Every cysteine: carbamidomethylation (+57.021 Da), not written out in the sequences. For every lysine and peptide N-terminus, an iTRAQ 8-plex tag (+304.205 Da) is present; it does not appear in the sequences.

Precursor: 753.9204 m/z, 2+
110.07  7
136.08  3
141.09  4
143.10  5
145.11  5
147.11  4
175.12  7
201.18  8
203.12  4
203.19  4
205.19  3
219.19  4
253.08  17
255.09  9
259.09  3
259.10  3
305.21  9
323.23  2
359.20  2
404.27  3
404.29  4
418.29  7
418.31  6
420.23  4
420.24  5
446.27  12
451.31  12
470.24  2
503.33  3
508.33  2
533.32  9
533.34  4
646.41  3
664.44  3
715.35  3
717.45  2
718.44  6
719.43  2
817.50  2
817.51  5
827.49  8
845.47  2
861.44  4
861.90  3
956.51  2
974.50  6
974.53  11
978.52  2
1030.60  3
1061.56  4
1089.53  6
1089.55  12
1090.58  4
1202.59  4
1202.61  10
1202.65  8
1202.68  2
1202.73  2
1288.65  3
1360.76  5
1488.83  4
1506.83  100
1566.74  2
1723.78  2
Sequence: IDINVSDALSR
Est. probability: 99%
Mods: only the fixed ones
Formula: C57[13C]7H111N18[15N]O22
Calculated mass: 1505.8356 Da
Matched intensity: 42%
Backbone bonds with an ion: 5 of 10
Protein: threonine--tRNA ligase (Ahy_B05g078269, A0A444Z6Q5)
Location: 541-551
Organism: Arachis hypogaea
Precursor neutral mass: 1505.826 Da
Order taken from the database: N4-D7, A8-S10
Fragment ions:
| m/z | ion |
|---|---|
| 175.12 | y1 |
| 305.21 | intact tag |
| 446.27 | y4 |
| 533.32 | b2 |
| 646.41 | b3 |
| 861.44 | y8 |
| 956.51 | y9-H2O |
| 974.53 | y9 |
| 1061.56 | b7 |
| 1089.55 | y10 |
| 1506.83 | precursor |

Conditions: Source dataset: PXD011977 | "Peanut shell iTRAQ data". Sample source (organism): Arachis hypogaea. Sample details: run type: fraction series; material: shell; extract: high-pH reversed-phase peptide fraction; itraq channels: mixed treatment conditions. The sample was digested using trypsin. Instrument: TripleTOF 5600.